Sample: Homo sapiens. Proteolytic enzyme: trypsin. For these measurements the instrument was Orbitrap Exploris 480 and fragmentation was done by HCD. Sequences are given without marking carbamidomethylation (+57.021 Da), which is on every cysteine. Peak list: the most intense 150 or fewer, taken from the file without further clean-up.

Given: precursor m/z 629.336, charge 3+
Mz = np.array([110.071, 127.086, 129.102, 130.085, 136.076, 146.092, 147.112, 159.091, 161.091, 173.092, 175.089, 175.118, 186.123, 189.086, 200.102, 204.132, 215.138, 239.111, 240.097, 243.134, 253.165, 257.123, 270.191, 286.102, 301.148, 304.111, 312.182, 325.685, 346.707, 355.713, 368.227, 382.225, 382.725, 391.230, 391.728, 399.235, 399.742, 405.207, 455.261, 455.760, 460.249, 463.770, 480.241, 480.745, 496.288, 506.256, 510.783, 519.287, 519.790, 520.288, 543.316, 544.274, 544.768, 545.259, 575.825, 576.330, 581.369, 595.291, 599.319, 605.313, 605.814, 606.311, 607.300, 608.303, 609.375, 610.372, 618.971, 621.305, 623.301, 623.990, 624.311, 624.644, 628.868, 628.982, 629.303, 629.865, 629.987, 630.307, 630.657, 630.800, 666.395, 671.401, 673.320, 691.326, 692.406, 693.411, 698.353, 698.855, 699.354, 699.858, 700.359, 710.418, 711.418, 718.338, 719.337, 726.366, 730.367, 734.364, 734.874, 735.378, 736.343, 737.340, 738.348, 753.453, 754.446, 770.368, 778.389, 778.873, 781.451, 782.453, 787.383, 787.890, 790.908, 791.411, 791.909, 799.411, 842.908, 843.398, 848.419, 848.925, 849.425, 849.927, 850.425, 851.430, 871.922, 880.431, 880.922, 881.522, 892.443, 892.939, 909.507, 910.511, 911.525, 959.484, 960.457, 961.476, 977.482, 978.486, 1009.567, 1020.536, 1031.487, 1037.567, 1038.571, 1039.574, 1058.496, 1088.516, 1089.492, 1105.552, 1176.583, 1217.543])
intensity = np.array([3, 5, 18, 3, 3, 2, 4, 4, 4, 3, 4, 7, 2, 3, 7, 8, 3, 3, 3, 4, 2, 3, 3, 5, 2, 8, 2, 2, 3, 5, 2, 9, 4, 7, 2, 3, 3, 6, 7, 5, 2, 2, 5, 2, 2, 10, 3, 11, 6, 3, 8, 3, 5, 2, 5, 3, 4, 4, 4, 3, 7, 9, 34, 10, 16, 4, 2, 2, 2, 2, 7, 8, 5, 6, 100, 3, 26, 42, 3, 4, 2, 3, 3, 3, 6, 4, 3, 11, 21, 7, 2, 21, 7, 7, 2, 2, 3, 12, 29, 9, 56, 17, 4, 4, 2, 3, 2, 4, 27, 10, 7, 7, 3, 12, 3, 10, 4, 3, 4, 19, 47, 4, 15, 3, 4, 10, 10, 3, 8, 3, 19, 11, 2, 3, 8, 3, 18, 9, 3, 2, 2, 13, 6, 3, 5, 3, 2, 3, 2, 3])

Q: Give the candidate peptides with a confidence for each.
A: IREPLTAQQLETTTER (99%)

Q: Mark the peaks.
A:
- 127.086: b(2)-NH3++
- 173.092: int TA
- 175.118: y(1)
- 200.102: int AQ
- 215.138: int LT
- 243.134: int LE
- 253.165: b(2)-NH3
- 257.123: int QQ
- 270.191: b(2)
- 301.148: int TAQ
- 346.707: b(6)-H2O++
- 355.713: b(6)++
- 382.225: b(7)-H2O++
- 382.725: b(7)-H2O++ 13C
- 391.230: b(7)++
- 391.728: b(7)++ 13C
- 399.235: b(3)
- 405.207: y(3)
- 455.261: b(8)++
- 455.760: b(8)++ 13C
- 480.241: y(8)-H2O++
- 480.745: y(8)-H2O++ 13C
- 496.288: b(4)
- 506.256: y(4)
- 510.783: b(9)-NH3++
- 519.287: b(9)++
- 519.790: b(9)++ 13C
- 520.288: b(9)++ 13C2
- 544.274: y(9)-H2O++
- 544.768: y(9)-NH3++
- 575.825: b(10)++
- 576.330: b(10)++ 13C
- 607.300: y(5)
- 608.303: y(5) 13C
- 609.375: b(5)
- 692.406: b(6)-H2O
- 693.411: b(6)-H2O 13C
- 710.418: b(6)
- 711.418: b(6) 13C
- 718.338: y(6)-H2O
- 719.337: y(6)-H2O 13C
- 736.343: y(6)
- 737.340: y(6) 13C
- 738.348: y(6) 13C2
- 753.453: a(7)
- 781.451: b(7)
- 782.453: b(7) 13C
- 849.425: y(7)
- 850.425: y(7) 13C
- 851.430: y(7) 13C2
- 881.522: a(8)
- 909.507: b(8)
- 910.511: b(8) 13C
- 959.484: y(8)-H2O
- 960.457: y(8)-NH3
- 977.482: y(8)
- 978.486: y(8) 13C
- 1020.536: b(9)-NH3
- 1037.567: b(9)
- 1038.571: b(9) 13C
- 1039.574: b(9) 13C2
- 1088.516: y(9)-NH3
- 1105.552: y(9)
- 1176.583: y(10)

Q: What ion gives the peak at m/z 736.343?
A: m/z 736.343 is labelled y(6), which refers to the last 6 residues (ETTTER), charge 1+.

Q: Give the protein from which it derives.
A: Coiled-coil and C2 domain-containing protein 1A (CC2D1A, Q6P1N0), residues 790 to 805.